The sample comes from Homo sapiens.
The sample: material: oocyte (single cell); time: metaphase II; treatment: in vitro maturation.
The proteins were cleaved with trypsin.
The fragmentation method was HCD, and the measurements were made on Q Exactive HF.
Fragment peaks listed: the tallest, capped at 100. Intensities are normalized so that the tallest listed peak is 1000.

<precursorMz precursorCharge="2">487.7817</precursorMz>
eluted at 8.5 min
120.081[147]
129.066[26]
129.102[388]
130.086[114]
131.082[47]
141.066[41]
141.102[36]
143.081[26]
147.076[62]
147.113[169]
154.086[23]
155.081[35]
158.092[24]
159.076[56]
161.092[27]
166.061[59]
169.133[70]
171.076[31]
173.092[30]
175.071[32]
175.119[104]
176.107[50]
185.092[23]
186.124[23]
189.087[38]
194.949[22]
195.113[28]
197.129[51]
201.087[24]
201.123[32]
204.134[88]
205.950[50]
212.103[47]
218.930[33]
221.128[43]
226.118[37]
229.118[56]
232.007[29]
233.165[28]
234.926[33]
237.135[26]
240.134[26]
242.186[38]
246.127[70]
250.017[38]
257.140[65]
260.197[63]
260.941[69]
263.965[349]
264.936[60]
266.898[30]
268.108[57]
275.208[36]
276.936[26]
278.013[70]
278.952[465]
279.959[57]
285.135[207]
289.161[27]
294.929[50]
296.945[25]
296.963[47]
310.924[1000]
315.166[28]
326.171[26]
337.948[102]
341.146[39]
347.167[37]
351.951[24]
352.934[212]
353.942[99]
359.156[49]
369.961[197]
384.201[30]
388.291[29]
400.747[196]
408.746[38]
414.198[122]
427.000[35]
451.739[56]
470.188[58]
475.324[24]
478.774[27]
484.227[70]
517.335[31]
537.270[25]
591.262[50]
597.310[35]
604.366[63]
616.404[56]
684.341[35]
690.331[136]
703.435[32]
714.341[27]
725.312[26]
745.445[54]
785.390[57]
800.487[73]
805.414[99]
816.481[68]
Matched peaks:
147.113 y(1) +K
275.208 y(2) +K
388.291 y(3) +L
475.324 y(4) +S
604.366 y(5) +E
703.435 y(6) +V
800.487 y(7) +P
400.747 y(7)++
175.071 b(2) +SS
129.102 y(1)-H2O
130.086 y(1)-NH3
147.076 a(2)
478.774 p-H2O++
Ranked matches:
- SSPVESLKK (confidence 90%)
Theoretical neutral mass: 973.5444 Da; Precursor error: +4.5 ppm; Matched intensity: 16%; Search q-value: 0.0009; Source protein: Eukaryotic translation initiation factor 4E transporter (EIF4ENIF1, Q9NRA8); Position in protein: 77-85; Protein's organism: Homo sapiens; Order not fixed by the main ion series: none